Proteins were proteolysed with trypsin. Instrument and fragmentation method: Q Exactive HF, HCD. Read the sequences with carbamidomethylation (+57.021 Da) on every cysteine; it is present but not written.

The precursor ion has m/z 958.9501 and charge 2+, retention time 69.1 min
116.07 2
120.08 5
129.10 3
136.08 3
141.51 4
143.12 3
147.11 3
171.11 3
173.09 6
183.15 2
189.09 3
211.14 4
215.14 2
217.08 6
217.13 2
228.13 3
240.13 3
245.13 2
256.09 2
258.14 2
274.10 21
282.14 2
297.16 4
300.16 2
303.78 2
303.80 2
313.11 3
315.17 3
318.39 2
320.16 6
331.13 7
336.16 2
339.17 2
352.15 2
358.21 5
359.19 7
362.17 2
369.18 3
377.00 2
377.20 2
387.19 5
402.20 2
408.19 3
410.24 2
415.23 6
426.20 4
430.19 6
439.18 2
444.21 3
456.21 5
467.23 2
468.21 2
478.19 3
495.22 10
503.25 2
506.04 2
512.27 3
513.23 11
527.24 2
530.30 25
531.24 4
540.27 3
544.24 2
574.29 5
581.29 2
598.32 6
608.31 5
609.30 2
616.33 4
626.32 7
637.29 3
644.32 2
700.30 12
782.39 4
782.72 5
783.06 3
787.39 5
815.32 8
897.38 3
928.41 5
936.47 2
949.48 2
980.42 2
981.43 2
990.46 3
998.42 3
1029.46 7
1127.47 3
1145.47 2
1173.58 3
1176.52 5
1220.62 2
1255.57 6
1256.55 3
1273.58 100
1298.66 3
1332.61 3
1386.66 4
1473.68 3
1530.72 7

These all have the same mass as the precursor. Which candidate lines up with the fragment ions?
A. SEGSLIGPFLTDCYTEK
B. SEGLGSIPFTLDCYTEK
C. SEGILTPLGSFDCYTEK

B; SEGLGSIPFTLDCYTEK.

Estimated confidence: 0.99
What each peak is:
y10: 1273.58
b3: 274.10
y5: 700.30
b6-H2O: 513.23
y6: 815.32
y13: 1530.72
y3-H2O: 359.19
y8: 1029.46
b7-H2O: 626.32
y10-H2O: 1255.57
b2: 217.08
int. PFTLD: 574.29
int. IPF: 358.21
imm(F): 120.08
y9: 1176.52
y7: 928.41
b4: 387.19
y11: 1386.66
b6: 531.24
a7: 616.33
b5-H2O: 426.20
int. IP: 211.14
b4-H2O: 369.18
int. GL-CO: 143.12
y1-H2O: 129.10
y10(2+): 637.29
y1: 147.11
int. GLGS: 315.17
a2: 189.09
y12: 1473.68
imm(Y): 136.08
int. GLG: 228.13
y4: 540.27
b5: 444.21
int. GL: 171.11
y10-NH3: 1256.55
y3: 377.20
int. PF: 245.13
int. EGL-H2O: 282.14
a6: 503.25
int. EGL: 300.16
b3-H2O: 256.09
y2-H2O: 258.14
int. IP-CO: 183.15
int. PF-CO: 217.13
int. TL: 215.14
b7: 644.32